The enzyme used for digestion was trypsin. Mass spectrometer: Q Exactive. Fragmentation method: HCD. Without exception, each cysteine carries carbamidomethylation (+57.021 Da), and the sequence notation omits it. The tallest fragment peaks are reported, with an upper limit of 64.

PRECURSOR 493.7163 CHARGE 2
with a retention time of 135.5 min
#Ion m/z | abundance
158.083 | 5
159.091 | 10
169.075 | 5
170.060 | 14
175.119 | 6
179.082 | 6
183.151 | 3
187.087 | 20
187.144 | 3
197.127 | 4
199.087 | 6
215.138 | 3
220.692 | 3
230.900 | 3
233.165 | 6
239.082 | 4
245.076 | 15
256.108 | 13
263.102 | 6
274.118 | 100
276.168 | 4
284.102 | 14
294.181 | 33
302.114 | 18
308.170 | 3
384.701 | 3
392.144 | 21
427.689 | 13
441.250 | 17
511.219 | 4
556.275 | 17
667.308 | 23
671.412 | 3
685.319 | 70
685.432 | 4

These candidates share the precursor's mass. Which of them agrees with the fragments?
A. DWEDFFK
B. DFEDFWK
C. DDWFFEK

A, i.e. DWEDFFK. Matched b and y ions stand at 5 for A, 2 for B and 0 for C.

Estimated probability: 99%
What each peak is: y2 (294.181) | y3 (441.250) | y4 (556.275) | y5 (685.319) | b2 (302.114) | y5-18 (667.308) | y6-17(2+) (427.689) | b2-18 (284.102) | a2 (274.118) | internal-ED (245.076) | internal-DF (263.102) | internal-EDF (392.144) | W immonium (159.091)